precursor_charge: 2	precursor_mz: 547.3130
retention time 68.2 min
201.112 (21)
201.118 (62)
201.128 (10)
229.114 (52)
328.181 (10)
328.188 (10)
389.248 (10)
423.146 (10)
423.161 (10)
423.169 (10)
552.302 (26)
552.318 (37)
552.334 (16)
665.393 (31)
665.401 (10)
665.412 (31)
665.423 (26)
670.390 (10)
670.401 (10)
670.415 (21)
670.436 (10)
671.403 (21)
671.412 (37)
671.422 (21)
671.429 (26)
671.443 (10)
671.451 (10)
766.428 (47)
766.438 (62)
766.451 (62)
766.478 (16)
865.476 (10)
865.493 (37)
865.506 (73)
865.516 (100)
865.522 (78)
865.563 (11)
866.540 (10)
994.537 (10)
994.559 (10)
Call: VEVTIYTLR - 99%
Modifications: none; Molecular formula: C50H84N12O15; Calculated mass: 1092.6179 Da; Precursor error: -5.9 ppm; Share of listed intensity explained: 27%; Cleavages seen: 6 of 8; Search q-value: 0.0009; From protein: Sigma 54 modulation/S30EA ribosomal protein C-terminal domain-containing protein (CHLRE_05g237450v5, A0A2K3DSW0); Residues: 128-136; Protein's organism: Chlamydomonas reinhardtii
Labelled peaks:
389.248,y_3+
552.318,y_4+
665.401,y_5+
766.451,y_6+
865.516,y_7+
994.559,y_8+
229.114,b_2+
328.188,b_3+

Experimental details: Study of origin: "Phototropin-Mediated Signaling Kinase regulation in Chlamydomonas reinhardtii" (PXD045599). Taxon: Chlamydomonas reinhardtii. Phosphoproteomics of Chlamydomonas reinhardtii wild type and phototropin mutant cells to find kinases in the phototropin signaling pathway. Cells were dark acclimated and then exposed to blue light. Cell lysis, methanol-chloroform precipitation, trypsin digestion, C18 cleanup, Fe-IMAC phosphopeptide enrichment, nanoUPLC C18 separation, TripleTOF 5600, label-free. Digestion enzyme: trypsin. Instrument of acquisition: TripleTOF 5600.